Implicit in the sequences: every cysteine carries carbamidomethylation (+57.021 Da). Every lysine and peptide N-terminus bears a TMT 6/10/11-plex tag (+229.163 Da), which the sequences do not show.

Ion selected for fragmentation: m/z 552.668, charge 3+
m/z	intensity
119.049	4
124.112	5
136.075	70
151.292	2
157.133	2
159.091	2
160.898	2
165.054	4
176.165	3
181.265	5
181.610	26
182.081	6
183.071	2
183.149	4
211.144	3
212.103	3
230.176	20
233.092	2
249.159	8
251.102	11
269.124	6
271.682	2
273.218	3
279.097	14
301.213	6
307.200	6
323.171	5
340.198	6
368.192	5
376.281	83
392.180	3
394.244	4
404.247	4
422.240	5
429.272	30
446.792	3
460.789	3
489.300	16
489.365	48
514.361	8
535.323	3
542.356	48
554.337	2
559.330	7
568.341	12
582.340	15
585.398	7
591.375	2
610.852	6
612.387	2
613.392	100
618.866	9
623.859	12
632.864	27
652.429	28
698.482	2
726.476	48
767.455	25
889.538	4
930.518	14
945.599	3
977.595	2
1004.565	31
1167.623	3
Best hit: AQLAIYDYIK [0.99]
Formula: C73[13C]8H128N14[15N]2O20; Monoisotopic mass: 1654.9700 Da; Bonds covered: 9 of 9; Organism: Escherichia coli
Peak identities:
119.049	4	?
124.112	5	?
136.075	70	imm. Y
151.292	2	?
157.133	2	?
159.091	2	?
160.898	2	?
165.054	4	?
176.165	3	?
181.265	5	?
181.610	26	?
182.081	6	?
183.071	2	?
183.149	4	?
211.144	3	?
212.103	3	?
230.176	20	?
233.092	2	?
249.159	8	?
251.102	11	?
269.124	6	?
271.682	2	?
273.218	3	a1+
279.097	14	?
301.213	6	b1+
307.200	6	?
323.171	5	?
340.198	6	?
368.192	5	?
376.281	83	y1+
392.180	3	?
394.244	4	?
404.247	4	?
422.240	5	?
429.272	30	b2+
446.792	3	?
460.789	3	?
489.300	16	?
489.365	48	y2+
514.361	8	a3+
535.323	3	?
542.356	48	b3+
554.337	2	?
559.330	7	?
568.341	12	?
582.340	15	?
585.398	7	a4+
591.375	2	?
610.852	6	?
612.387	2	?
613.392	100	b4+
618.866	9	?
623.859	12	?
632.864	27	?
652.429	28	y3+
698.482	2	a5+
726.476	48	b5+
767.455	25	y4+
889.538	4	b6+
930.518	14	y5+
945.599	3	?
977.595	2	?
1004.565	31	b7+
1167.623	3	b8+

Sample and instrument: The material is from Escherichia coli. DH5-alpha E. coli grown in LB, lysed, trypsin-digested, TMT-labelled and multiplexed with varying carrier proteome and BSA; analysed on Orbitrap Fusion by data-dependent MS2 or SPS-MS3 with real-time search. Conditions of this sample: strain: DH5-alpha; material: cell lysate digest; medium: LB broth. Proteins were cut into peptides with trypsin. The fragmentation method was HCD, and the measurements were made on Orbitrap Fusion.